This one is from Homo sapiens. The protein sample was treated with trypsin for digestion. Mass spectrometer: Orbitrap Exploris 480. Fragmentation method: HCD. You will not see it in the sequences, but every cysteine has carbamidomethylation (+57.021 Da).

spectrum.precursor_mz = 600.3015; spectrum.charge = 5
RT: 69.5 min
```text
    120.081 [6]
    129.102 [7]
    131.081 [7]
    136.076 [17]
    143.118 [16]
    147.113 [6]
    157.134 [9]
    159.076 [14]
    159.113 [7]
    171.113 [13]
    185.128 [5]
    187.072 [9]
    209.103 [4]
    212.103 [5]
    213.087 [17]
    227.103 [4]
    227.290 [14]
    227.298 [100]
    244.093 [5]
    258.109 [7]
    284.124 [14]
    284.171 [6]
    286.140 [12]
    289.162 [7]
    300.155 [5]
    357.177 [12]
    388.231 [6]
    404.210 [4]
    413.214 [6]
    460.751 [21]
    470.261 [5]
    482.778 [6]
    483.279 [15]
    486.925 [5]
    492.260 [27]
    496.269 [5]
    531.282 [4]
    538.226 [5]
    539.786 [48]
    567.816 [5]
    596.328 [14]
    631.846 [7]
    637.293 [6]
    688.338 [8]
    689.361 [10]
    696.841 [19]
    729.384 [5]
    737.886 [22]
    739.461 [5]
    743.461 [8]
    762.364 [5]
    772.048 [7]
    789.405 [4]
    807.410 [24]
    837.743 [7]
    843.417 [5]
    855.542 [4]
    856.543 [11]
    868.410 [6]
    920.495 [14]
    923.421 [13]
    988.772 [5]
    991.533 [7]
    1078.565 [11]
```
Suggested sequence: VADALTNAVAHVDDMPN(+0.98)ALSALSDLHAHK
P(correct): 0.98
Alternatives: none in contention
Modifications: deamidation on N17 | Theoretical neutral mass: 2996.4662 Da | Bonds covered: 15 of 28 | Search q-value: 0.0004 | Source protein: Hemoglobin subunit alpha (HBA1, P69905) | Protein's organism: Homo sapiens
Peaks accounted for: [(129.102, "y1-H2O"), (131.081, "int SA-CO"), (143.118, "a2"), (147.113, "y1"), (157.134, "int AL-CO"), (159.076, "int SA"), (171.113, "b2"), (185.128, "int AL"), (187.072, "int AD"), (209.103, "int AH"), (213.087, "int PN(+0.98)"), (258.109, "int ADA"), (284.124, "int PN(+0.98)A"), (284.171, "y2"), (286.140, "b3"), (300.155, "int DAL"), (357.177, "b4"), (404.210, "y7^2"), (460.751, "y8^2"), (470.261, "b5"), (496.269, "y9^2"), (539.786, "y10^2"), (596.328, "y11^2"), (631.846, "y12^2"), (689.361, "y13^2"), (696.841, "b14^2"), (737.886, "y14^2"), (762.364, "b15^2"), (789.405, "y7-H2O"), (807.410, "y7"), (843.417, "y24^3"), (868.410, "b17^2"), (920.495, "y8"), (991.533, "y9"), (1078.565, "y10")]